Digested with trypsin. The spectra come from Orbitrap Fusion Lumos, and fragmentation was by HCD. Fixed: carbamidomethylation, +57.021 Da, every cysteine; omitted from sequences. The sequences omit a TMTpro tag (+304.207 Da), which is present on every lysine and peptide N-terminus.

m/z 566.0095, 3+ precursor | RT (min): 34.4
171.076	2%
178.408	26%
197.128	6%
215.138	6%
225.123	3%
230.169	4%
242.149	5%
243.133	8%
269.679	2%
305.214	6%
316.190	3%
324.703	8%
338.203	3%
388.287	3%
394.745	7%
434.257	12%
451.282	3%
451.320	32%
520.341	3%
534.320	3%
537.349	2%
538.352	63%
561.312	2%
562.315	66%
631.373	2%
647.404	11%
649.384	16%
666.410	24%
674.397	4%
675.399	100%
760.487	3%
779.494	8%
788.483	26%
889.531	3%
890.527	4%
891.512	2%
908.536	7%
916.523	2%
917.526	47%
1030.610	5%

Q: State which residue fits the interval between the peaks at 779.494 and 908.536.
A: Observed difference: 129.042. Matching residue: glutamate (E). Residue mass: 129.043.

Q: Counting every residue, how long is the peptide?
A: Residues: 9.

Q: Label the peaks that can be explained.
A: 451.32 [y(1) +K], 538.35 [y(2) +S], 269.68 [y(2)^2], 666.41 [y(3) +Q], 779.49 [y(4) +L], 908.54 [y(5) +E], 434.26 [b(1) +E], 562.32 [b(2) +Q], 675.40 [b(3) +I], 788.48 [b(4) +I], 917.53 [b(5) +E], 1030.61 [b(6) +L], 520.34 [y(2)-H2O], 649.38 [y(3)-NH3], 324.70 [y(3)-H2O^2], 890.53 [y(5)-H2O], 891.51 [y(5)-NH3], 534.32 [a(2)], 647.40 [a(3)], 760.49 [a(4)], 889.53 [a(5)], 215.14 [internal IE-CO], 225.12 [internal IE-H2O], 242.15 [internal QI], 243.13 [internal IE], 305.21 [tag ion]

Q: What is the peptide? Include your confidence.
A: EQIIELQSK
Estimated confidence: 99%